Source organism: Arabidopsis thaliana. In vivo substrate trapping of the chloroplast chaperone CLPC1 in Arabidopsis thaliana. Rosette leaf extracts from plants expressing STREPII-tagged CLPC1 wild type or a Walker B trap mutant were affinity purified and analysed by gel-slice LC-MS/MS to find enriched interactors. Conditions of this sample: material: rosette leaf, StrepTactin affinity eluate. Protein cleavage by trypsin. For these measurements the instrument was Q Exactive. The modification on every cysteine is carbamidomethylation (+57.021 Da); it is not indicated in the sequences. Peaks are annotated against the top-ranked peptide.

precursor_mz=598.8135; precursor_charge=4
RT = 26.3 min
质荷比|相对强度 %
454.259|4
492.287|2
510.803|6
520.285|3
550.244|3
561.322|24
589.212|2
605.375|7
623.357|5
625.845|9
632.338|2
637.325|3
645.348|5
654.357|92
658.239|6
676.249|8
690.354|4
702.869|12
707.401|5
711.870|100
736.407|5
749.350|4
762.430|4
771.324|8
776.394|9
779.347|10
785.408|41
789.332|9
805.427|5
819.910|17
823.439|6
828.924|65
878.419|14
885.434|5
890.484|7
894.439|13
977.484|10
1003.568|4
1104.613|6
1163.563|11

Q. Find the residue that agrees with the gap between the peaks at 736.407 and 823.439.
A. The two peaks differ by 87.032; this matches serine (S), residue mass 87.032.

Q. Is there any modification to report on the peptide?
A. No modification to report.

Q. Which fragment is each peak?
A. y5 = 623.357 | y7++ +QR = 454.259 | y8++ +L = 510.803 | y9++ +T = 561.322 | y10++ +E = 625.845 | y11++ +G = 654.357 | y12++ +D = 711.870 | y13++ +F = 785.408 | y14++ +S = 828.924 | y15++ +M = 894.439 | b5 = 605.375 | b6 +M = 736.407 | b7 +S = 823.439 | b15++ = 885.434 | y6-NH3 = 762.430 | y7-NH3 = 890.484 | y8-NH3 = 1003.568 | y9-NH3 = 1104.613 | y11-H2O++ = 645.348 | y12-H2O++ = 702.869 | y13-H2O++ = 776.394 | y14-H2O++ = 819.910 | b7-H2O = 805.427

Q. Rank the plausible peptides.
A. LKTYVMSFDGETLQRYATIR (confident, 99%)

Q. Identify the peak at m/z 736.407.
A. m/z 736.407 is identified as b6, representing the first 6 residues (LKTYVM), charge 1+.

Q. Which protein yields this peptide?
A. Alanine-tRNA ligase, putative (DUF760) (At1g48450, Q9LP80), residues 330 to 349 (not unique: other genes encoding it, 3).

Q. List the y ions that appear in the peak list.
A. y5, y7, y8, y9, y10, y11, y12, y13, y14 and y15.